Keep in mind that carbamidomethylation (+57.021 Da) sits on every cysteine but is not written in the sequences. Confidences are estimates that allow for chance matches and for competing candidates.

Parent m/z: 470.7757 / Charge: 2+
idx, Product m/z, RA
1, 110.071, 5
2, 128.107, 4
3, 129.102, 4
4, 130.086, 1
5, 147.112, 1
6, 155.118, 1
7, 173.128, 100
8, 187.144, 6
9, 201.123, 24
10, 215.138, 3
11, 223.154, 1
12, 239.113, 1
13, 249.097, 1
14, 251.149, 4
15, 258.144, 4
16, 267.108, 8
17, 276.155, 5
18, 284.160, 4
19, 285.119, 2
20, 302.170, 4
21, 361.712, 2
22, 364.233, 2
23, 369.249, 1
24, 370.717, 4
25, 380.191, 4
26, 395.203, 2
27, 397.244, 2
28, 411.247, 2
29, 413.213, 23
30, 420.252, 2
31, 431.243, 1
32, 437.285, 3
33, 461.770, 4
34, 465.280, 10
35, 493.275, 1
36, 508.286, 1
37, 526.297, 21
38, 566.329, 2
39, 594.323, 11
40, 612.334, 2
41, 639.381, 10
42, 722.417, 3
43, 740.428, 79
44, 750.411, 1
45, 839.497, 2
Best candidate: TVTIIHEK 0.99
Formula: C42H73N11O13
Backbone bonds with an ion: 7 of 7
Protein match: Kinesin-like protein KIF1B (KIF1B, O60333)
Precursor neutral mass: 939.537 Da
Order taken from the database: none
Fragment matches: 110.071 [imm(H)], 129.102 [y1-18], 130.086 [y1-17], 147.112 [y1], 173.128 [a2], 187.144 [int TI-28], 201.123 [b2], 215.138 [int TI], 223.154 [int IH-28], 239.113 [int HE-28], 249.097 [int HE-18], 251.149 [int IH], 258.144 [y2-18], 267.108 [int HE], 276.155 [y2], 284.160 [b3-18], 302.170 [b3], 361.712 [y6-18(2+)], 364.233 [int IIH], 370.717 [y6(2+)], 380.191 [int IHE], 395.203 [y3-18], 397.244 [b4-18], 411.247 [y7-18(2+)], 413.213 [y3], 420.252 [y7(2+)], 461.770 [p-18(2+)], 465.280 [int TIIH], 493.275 [int IIHE], 508.286 [y4-18], 526.297 [y4], 639.381 [y5], 722.417 [y6-18], 740.428 [y6], 839.497 [y7]

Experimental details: The sample derives from Homo sapiens. These are HCD spectra.